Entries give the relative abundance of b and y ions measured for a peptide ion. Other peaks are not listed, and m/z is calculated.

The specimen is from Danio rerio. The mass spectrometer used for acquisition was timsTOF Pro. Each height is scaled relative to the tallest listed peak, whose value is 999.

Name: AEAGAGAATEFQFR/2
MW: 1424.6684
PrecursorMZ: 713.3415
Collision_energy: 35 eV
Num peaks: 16
201.0870 628 b2
400.1827 999 b5
450.2459 693 y3
457.2041 193 b6
528.2413 677 b7
597.3143 693 y4
599.2784 919 b8
700.3260 580 b9
726.3569 951 y5
827.4046 725 y6
898.4418 709 y7
969.4789 354 y8
1026.5004 725 y9
1097.5375 242 y10
1154.5590 210 y11
1225.5961 306 y12

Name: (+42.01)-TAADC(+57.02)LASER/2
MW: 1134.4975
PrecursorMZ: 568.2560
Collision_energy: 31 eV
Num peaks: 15
215.1026 301 b2
286.1397 137 b3
304.1616 205 y2
391.1936 486 y3
401.1667 280 b4
462.2307 999 y4
561.1973 171 b5
575.3148 773 y5
674.2814 404 b6
735.3454 534 y6
745.3185 205 b7
832.3505 157 b8
850.3723 841 y7
921.4095 575 y8
992.4466 75 y9

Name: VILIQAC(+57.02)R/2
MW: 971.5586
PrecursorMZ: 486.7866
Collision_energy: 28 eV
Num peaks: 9
213.1598 399 b2
326.2438 303 b3
335.1496 494 y2
406.1867 999 y3
439.3279 375 b4
534.2453 767 y4
647.3293 648 y5
760.4134 309 y6
873.4975 161 y7

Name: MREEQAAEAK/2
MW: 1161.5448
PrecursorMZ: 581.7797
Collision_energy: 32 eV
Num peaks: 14
218.1499 464 y2
347.1925 559 y3
417.1915 606 b3
418.2296 238 y4
489.2668 380 y5
546.2341 452 b4
617.3253 999 y6
674.2927 285 b5
745.3298 440 b6
746.3679 250 y7
816.3669 595 b7
875.4105 107 y8
945.4095 809 b8
1016.4466 262 b9

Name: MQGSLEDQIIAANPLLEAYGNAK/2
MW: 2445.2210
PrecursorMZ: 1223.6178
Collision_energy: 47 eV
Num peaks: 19
260.1064 95 b2
332.1928 116 y3
389.2143 999 y4
517.2439 484 b5
552.2776 747 y5
623.3148 484 y6
646.2865 368 b6
752.3574 452 y7
761.3134 273 b7
865.4414 126 y8
889.3720 379 b8
1002.4561 473 b9
1075.5782 368 y10
1115.5402 263 b10
1186.5773 242 b11
1189.6212 305 y11
1257.6144 210 b12
1260.6583 747 y12
1371.6573 116 b13